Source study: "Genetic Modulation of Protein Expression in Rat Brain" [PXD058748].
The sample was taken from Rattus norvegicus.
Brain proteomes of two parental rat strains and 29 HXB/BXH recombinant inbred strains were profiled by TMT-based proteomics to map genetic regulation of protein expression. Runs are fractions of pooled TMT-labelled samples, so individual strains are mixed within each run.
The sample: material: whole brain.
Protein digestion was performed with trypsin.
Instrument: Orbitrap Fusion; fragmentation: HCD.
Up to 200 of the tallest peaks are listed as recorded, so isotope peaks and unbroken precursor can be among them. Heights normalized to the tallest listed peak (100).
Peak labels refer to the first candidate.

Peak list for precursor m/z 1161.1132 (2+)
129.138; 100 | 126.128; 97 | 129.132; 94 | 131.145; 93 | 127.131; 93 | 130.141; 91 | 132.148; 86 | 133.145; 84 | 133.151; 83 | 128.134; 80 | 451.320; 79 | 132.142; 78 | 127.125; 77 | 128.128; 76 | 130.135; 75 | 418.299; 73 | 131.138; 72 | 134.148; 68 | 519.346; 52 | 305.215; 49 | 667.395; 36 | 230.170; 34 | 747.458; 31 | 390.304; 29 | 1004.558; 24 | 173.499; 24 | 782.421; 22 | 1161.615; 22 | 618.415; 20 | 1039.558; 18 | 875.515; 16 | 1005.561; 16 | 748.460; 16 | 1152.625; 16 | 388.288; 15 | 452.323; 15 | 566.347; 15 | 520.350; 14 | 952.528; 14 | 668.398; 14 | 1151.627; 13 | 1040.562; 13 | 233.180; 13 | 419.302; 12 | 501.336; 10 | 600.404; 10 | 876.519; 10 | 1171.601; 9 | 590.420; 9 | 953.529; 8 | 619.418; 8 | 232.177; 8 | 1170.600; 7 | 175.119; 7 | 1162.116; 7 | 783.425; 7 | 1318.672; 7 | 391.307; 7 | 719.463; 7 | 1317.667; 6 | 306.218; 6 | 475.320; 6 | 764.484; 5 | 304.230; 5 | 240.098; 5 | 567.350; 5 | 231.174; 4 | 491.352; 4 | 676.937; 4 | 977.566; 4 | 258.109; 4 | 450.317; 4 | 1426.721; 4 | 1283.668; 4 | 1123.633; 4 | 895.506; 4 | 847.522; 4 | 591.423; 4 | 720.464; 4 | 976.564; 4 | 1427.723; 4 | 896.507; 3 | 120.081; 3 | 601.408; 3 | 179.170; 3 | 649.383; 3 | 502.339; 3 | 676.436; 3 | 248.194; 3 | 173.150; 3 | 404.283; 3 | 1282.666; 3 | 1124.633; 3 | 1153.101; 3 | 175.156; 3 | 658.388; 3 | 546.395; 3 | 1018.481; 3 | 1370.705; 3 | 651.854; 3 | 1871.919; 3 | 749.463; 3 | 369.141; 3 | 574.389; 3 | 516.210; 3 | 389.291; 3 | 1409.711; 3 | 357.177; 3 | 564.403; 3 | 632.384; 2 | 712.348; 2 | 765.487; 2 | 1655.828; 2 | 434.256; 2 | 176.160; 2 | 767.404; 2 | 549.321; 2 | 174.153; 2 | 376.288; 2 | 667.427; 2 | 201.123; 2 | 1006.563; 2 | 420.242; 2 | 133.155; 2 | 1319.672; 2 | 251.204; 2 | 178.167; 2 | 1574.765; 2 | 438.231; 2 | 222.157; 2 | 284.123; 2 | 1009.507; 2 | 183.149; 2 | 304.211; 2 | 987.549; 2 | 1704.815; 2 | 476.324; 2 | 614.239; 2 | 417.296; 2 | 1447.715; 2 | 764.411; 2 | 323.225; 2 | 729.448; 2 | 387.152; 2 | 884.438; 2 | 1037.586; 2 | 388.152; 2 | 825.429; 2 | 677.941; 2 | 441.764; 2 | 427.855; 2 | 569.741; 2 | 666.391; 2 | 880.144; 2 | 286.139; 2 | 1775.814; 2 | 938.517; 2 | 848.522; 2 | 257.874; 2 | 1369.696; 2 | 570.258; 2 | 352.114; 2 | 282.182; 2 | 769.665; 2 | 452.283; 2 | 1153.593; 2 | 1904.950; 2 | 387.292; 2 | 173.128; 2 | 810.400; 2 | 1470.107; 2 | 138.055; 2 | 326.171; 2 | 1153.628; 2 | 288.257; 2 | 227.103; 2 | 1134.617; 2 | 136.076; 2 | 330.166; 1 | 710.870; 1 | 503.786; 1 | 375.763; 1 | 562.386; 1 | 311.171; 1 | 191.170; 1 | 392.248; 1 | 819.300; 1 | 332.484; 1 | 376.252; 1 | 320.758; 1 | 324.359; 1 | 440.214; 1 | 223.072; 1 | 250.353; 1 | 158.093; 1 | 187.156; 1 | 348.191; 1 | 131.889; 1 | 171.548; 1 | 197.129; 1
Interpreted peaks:
- immonium F, 120.081
- tag reporter, 126.128
- tag reporter, 127.125
- tag reporter, 127.131
- tag reporter, 128.128
- tag reporter, 128.134
- tag reporter, 129.132
- tag reporter, 129.138
- tag reporter, 130.135
- tag reporter, 130.141
- tag reporter, 131.138
- tag reporter, 131.145
- tag reporter, 132.142
- tag reporter, 132.148
- tag reporter, 133.145
- tag reporter, 133.151
- tag reporter, 133.155
- tag reporter, 134.148
- int. TV-CO, 173.128
- int. TV, 201.123
- int. EQ-H2O, 240.098
- int. EQ, 258.109
- int. GID, 286.139
- intact tag, 305.215
- intact tag iso1, 306.218
- int. TVE, 330.166
- int. VEQ, 357.177
- int. EQE-H2O, 369.141
- int. EQE, 387.152
- a1, 390.304
- a1 iso1, 391.307
- b1, 418.299
- b1 iso1, 419.302
- y1, 451.320
- y1 iso1, 452.323
- a2, 491.352
- b2-H2O, 501.336
- b2-H2O iso1, 502.339
- b2, 519.346
- b2 iso1, 520.350
- y2-NH3, 549.321
- y2, 566.347
- y2 iso1, 567.350
- a3, 590.420
- a3 iso1, 591.423
- b3-H2O, 600.404
- b3-H2O iso1, 601.408
- b3, 618.415
- b3 iso1, 619.418
- y3-H2O, 649.383
- y3, 667.395
- y3 iso1, 668.398
- a4, 719.463
- a4 iso1, 720.464
- b4-H2O, 729.448
- b4, 747.458
- b4 iso1, 748.460
- b4 iso2, 749.463
- y4-H2O, 764.411
- y4, 782.421
- y4 iso1, 783.425
- a5, 847.522
- a5 iso1, 848.522
- b5, 875.515
- b5 iso1, 876.519
- y5, 895.506
- y5 iso1, 896.507
- y6, 952.528
- y6 iso1, 953.529
- a6, 976.564
- a6 iso1, 977.566
- b6, 1004.558
- b6 iso1, 1005.561
- b6 iso2, 1006.563
- y7, 1039.558
- y7 iso1, 1040.562
- a7, 1123.633
- a7 iso1, 1124.633
- b7, 1151.627
- b7 iso1, 1152.625
- b7 iso2, 1153.628
- y8, 1170.600
- y8 iso1, 1171.601
- b8, 1282.666
- b8 iso1, 1283.668
- y9, 1317.667
- y9 iso1, 1318.672
- y9 iso2, 1319.672
- b9, 1369.696
- b10, 1426.721
- b10 iso1, 1427.723
- y11, 1574.765
Call: [TMTpro]-LTVEQEFMSGIDTDK[TMTpro] (near certain)
PTMs: a TMTpro tag on the N-terminus and a TMTpro tag on K15
Mass error: +0.0 ppm
Intensity explained: 87%
Bonds covered: 14 of 14
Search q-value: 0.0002
Taxon: Rattus norvegicus
Residues whose order the peaks leave open: none